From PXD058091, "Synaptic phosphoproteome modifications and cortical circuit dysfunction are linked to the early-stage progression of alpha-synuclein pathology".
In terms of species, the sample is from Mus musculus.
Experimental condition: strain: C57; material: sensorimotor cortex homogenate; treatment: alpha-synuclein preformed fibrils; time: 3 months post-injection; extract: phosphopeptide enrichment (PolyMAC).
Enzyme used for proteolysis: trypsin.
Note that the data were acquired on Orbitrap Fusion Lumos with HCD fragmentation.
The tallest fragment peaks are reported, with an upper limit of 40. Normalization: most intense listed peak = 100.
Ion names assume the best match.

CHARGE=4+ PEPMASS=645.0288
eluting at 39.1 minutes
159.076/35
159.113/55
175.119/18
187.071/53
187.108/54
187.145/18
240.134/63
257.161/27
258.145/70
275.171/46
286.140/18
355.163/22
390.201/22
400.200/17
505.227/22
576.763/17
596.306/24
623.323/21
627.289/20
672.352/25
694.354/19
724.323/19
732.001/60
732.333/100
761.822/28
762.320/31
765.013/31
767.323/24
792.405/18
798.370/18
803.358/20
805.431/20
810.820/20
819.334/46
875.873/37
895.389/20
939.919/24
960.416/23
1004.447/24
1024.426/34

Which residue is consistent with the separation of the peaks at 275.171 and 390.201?
Observed difference: 115.030. Matching residue: aspartate (D). Residue mass: 115.027.

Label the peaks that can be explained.
a2 159.076 | int. VS-CO 159.113 | b2 187.071 | int. VS 187.108 | y2-H2O 257.161 | a3 258.145 | y2 275.171 | b3 286.140 | b4-H2O 355.163 | y3 390.201 | y4 505.227 | y9++ 576.763 | y13-H3PO4++ 761.822 | y13-H3PO4++ M+1 762.320 | y6 767.323 | y13++ 810.820 | y14-H3PO4++ 819.334 | y15-H3PO4++ 875.873 | y7 895.389 | y16-H3PO4++ 939.919 | y17-H3PO4++ 1004.447 | y8 1024.426

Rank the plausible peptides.
* ADVSVEKLDGES(+79.97)DKEQFDDDQK | 99%

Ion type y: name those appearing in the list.
y2, y3, y4, y6, y7, y8, y9 and y13.